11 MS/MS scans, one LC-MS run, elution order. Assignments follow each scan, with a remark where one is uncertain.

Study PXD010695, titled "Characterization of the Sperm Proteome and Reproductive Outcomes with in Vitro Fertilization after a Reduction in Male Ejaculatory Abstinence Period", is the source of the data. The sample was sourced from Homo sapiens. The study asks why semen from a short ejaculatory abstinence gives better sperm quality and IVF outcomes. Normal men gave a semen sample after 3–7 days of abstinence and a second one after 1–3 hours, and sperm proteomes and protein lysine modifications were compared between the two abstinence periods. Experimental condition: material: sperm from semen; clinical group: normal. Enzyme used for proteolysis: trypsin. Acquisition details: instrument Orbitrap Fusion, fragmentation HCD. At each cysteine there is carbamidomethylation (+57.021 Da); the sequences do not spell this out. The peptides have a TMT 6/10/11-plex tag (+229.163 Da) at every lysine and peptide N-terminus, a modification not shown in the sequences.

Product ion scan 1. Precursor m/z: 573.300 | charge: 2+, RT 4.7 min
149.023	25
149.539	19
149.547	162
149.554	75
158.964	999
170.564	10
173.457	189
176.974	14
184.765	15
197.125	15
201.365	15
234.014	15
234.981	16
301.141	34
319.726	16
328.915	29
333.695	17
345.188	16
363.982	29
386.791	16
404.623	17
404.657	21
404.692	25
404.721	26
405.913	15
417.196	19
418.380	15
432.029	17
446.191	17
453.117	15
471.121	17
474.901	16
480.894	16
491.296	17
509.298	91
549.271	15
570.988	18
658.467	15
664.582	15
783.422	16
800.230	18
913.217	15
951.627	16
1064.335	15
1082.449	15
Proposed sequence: no reliable match

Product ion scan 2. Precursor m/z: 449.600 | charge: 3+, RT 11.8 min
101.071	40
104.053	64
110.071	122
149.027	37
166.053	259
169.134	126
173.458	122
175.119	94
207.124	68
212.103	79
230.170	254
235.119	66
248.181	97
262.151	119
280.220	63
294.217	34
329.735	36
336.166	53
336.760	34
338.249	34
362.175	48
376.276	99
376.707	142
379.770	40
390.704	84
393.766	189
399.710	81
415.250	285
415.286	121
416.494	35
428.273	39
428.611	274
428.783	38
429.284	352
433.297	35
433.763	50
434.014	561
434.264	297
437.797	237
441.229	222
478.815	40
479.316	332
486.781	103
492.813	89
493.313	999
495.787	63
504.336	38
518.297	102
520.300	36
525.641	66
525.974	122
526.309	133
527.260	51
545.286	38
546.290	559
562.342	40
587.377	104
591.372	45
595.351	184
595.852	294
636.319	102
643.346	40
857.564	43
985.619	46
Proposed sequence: KAQAQPVM(+15.99)
Confidence in the match: secure, 99%
Intensity explained: 28% | Species: Homo sapiens
Identified fragments: 166.05 y1 | 362.18 y3 | 294.22 b1(2+) | 329.74 b2(2+) | 393.77 b3(2+) | 857.56 b4 | 429.28 b4(2+) | 985.62 b5 | 493.31 b5(2+) | 591.37 b7(2+) | 101.07 imm. Q | 104.05 imm. M | 230.17 tag ion

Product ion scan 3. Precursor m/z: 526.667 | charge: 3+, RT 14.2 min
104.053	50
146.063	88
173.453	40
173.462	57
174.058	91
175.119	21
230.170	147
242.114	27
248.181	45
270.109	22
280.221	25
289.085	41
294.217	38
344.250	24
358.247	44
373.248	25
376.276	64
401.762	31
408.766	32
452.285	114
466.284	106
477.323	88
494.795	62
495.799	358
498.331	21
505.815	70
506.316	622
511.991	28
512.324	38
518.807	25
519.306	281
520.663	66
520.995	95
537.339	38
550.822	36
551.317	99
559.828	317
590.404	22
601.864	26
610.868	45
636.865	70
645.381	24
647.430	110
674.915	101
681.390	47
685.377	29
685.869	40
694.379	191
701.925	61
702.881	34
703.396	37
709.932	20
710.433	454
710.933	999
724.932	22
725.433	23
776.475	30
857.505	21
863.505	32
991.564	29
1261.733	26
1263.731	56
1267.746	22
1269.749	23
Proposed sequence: KQSEGLTK
Confidence in the match: probable, 90%
Intensity explained: 17% | Species: Homo sapiens
Identified fragments: 376.28 y1 | 477.32 y2 | 590.40 y3 | 647.43 y4 | 776.48 y5 | 863.51 y6 | 991.56 y7 | 294.22 b1(2+) | 358.25 b2(2+) | 401.76 b3(2+) | 466.28 b4(2+) | 494.80 b5(2+) | 601.86 b7(2+) | 520.66 p-H2O(3+) | 521.00 p-NH3(3+) | 230.17 tag ion

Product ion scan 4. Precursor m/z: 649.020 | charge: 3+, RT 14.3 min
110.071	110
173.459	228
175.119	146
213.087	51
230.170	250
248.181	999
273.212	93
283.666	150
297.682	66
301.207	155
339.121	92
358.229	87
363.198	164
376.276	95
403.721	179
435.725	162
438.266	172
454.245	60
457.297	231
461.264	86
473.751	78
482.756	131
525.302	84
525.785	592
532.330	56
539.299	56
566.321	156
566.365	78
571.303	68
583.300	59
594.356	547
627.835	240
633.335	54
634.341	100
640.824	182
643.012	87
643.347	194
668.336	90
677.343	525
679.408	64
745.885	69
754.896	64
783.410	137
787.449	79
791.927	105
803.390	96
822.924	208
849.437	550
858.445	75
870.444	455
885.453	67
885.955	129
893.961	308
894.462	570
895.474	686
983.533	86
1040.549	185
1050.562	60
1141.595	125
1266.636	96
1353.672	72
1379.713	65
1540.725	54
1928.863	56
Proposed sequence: none found

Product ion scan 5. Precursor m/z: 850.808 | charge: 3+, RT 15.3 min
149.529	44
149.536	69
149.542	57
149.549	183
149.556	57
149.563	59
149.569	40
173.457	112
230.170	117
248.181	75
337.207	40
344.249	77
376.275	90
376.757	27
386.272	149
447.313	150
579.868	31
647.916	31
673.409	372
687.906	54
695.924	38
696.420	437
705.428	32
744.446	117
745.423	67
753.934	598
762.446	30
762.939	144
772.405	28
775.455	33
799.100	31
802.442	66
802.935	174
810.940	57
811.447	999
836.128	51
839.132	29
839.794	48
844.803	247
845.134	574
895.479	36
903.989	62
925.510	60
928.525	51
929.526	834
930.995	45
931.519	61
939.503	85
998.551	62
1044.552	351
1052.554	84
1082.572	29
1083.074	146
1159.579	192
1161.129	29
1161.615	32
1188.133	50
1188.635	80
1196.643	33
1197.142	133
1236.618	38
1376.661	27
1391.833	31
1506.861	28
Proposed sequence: RPLRPQVVTDDDGQAPEAK
Confidence in the match: secure, 99%
Intensity explained: 76% | Species: Homo sapiens
Identified fragments: 376.28 y1 | 447.31 y2 | 673.41 y4 | 337.21 y4(2+) | 744.45 y5 | 929.53 y7 | 1044.55 y8 | 1159.58 y9 | 1083.07 y18(2+) | 386.27 b1 | 376.76 b4(2+) | 1391.83 b10 | 696.42 b10(2+) | 1506.86 b11 | 753.93 b11(2+) | 811.45 b12(2+) | 903.99 b14(2+) | 939.50 b15(2+) | 1052.55 b17(2+) | 579.87 b8-NH3(2+) | 687.91 b10-NH3(2+) | 745.42 b11-NH3(2+) | 802.44 b12-H2O(2+) | 802.94 b12-NH3(2+) | 895.48 b14-NH3(2+) | 931.00 b15-NH3(2+) | 844.80 p-H2O(3+) | 845.13 p-NH3(3+) | 230.17 tag ion

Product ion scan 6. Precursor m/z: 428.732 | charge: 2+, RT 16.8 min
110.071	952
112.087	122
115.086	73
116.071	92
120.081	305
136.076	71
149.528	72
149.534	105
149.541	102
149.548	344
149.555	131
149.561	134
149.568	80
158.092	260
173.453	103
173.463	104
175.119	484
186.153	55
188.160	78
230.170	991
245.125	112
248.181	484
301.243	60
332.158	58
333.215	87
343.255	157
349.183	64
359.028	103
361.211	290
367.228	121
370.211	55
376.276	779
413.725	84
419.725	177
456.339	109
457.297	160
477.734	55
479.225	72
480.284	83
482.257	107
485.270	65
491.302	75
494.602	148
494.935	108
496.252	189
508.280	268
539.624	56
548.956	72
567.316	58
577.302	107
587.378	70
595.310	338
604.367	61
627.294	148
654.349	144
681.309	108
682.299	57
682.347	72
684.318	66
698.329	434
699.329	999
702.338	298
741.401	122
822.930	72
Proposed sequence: no peptide assigned

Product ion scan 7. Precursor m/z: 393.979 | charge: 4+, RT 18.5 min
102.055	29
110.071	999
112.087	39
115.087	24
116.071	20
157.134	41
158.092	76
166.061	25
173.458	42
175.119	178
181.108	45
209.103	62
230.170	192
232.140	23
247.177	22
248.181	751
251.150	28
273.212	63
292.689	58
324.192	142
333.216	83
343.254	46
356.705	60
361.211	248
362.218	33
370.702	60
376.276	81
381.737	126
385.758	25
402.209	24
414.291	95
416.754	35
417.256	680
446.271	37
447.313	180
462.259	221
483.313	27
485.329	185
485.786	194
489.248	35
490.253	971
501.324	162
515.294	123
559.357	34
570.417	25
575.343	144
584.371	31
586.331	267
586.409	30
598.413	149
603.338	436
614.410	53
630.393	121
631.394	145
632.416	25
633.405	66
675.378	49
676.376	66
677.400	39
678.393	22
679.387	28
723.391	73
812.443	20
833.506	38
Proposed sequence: unassigned

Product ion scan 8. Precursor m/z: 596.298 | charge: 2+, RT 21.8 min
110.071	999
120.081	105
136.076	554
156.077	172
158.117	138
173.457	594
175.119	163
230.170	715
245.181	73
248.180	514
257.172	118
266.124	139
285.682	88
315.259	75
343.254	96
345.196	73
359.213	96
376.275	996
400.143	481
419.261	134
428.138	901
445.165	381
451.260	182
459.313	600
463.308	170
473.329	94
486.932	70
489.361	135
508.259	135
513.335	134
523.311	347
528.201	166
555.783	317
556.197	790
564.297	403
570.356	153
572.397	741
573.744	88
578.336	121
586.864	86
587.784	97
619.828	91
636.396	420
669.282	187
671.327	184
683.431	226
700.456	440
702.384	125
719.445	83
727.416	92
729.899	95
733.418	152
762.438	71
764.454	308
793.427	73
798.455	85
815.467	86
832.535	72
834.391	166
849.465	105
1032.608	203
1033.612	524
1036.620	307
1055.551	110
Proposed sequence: no reliable match

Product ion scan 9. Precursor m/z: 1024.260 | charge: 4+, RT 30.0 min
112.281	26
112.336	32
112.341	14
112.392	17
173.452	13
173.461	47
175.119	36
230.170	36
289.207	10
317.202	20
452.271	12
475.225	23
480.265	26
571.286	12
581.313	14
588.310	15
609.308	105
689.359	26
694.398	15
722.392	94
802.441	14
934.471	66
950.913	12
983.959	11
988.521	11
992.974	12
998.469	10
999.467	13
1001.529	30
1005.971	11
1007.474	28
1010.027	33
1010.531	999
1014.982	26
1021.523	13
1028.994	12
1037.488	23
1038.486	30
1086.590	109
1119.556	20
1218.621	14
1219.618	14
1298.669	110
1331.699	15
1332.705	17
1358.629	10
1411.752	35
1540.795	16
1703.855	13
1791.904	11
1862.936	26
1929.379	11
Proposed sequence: not identified

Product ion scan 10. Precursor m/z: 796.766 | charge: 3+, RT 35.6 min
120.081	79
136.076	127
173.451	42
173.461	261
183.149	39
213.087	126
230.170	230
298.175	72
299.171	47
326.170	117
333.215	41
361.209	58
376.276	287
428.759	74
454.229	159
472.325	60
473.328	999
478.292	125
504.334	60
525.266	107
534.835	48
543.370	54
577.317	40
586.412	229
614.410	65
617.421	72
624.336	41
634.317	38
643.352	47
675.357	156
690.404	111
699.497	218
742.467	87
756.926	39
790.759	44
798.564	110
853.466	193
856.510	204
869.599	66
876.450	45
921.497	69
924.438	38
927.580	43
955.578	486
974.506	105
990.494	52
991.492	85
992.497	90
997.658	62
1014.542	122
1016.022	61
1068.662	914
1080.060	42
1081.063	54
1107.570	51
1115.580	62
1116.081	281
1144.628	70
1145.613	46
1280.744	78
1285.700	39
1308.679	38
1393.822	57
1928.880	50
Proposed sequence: none found

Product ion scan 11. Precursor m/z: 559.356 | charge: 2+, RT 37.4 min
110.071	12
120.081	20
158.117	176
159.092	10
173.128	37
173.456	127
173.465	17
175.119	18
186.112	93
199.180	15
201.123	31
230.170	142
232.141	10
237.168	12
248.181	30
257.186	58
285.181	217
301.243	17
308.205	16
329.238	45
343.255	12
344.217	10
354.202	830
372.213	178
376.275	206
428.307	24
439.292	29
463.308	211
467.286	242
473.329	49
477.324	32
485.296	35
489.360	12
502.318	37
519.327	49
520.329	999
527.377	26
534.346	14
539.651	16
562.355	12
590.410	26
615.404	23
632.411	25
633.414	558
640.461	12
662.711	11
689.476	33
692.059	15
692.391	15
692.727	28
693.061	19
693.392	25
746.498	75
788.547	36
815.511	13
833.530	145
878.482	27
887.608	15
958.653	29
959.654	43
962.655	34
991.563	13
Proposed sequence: unassigned